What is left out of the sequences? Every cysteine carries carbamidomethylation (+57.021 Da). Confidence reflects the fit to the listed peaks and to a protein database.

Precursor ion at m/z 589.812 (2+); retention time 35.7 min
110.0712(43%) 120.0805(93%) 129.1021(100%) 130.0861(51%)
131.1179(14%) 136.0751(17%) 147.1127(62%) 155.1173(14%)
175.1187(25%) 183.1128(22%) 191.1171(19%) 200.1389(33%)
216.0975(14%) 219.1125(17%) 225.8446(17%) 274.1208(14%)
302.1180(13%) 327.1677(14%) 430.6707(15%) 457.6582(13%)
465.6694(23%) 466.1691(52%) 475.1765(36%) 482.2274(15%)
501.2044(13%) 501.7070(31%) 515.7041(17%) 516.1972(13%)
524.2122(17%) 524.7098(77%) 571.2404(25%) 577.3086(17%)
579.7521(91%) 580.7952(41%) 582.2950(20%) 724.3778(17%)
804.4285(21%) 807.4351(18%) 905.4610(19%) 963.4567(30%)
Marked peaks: 147.1127 -> y1 +K, 807.4351 -> y7, 216.0975 -> b2 +QS, 129.1021 -> y1-H2O, 130.0861 -> y1-NH3, 580.7952 -> p-H2O++, 120.0805 -> immonium F
Top hit: QSGVNTLQGFK, probability 0.45 or anything else, probability 0.55

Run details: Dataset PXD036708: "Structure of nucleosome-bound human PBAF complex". The sample originates from Homo sapiens. PBAF (expressed in Expi293F cells) mixed 1:1 with acetylated nucleosome plus ADP-BeF3, cross-linked with DSS, acetone precipitated, reduced, alkylated, trypsin digested, C18 desalted; EASY-nLC, Q Exactive DDA, pLink2 analysis. Recorded for this sample: strain: Expi293F; material: purified recombinant PBAF complex bound to acetylated nucleosome; treatment: DSS cross-linking with ADP-BeF3. The peptides result from digestion with trypsin. The instrument was Q Exactive, and the fragmentation method was HCD.